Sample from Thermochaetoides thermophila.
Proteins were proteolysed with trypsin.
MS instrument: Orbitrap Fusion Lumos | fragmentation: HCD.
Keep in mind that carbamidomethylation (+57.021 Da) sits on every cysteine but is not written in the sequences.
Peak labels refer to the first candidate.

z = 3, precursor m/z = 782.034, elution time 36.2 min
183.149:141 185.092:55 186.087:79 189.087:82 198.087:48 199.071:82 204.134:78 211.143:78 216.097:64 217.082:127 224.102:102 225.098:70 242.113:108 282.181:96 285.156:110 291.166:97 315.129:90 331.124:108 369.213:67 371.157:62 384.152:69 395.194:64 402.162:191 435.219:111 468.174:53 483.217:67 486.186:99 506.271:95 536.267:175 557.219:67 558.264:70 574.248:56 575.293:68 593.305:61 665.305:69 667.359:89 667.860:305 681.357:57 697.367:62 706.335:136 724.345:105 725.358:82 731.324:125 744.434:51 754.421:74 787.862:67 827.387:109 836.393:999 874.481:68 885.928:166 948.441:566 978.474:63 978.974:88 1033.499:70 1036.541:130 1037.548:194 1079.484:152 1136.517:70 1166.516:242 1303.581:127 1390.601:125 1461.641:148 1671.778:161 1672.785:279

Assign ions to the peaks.
204.134 -> y2+ +GK, 291.166 -> y3+ +S, 435.219 -> y5+ +GS, 536.267 -> y6+ +T, 665.305 -> y7+ +E, 948.441 -> y9+ +PW, 1079.484 -> y10+ +M, 1166.516 -> y11+ +S, 1303.581 -> y12+ +H, 1390.601 -> y13+ +S, 1461.641 -> y14+ +A, 731.324 -> y14++, 787.862 -> y15++ +I, 1671.778 -> y16+ +P, 836.393 -> y16++, 885.928 -> y17++ +V, 978.474 -> y19++ +NA, 574.248 -> b6+, 827.387 -> y16-H2O++, 242.113 -> b3-H2O+, 371.157 -> b4-H2O+, 486.186 -> b5-NH3+, 557.219 -> b6-NH3+, 183.149 -> int(PI-CO), 186.087 -> int(NA), 189.087 -> int(TS), 199.071 -> int(SE-H2O), 211.143 -> int(PI), 217.082 -> int(SE), 225.098 -> int(SH), 282.181 -> int(PIA), 285.156 -> int(NAV), 315.129 -> int(ENA), 331.124 -> int(SEN), 369.213 -> int(PIAS), 402.162 -> int(SENA), 506.271 -> int(PIASH), 593.305 -> int(PIASHS), 978.974 -> y19++ isotope, 1672.785 -> y16+ isotope

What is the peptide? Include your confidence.
ATSENAVPIASHSMPWETGSSGK (confidence 0.99)

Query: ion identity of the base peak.
mz=836.393; ion=y16++; description=the last 16 residues (PIASHSMPWETGSSGK), charge 2+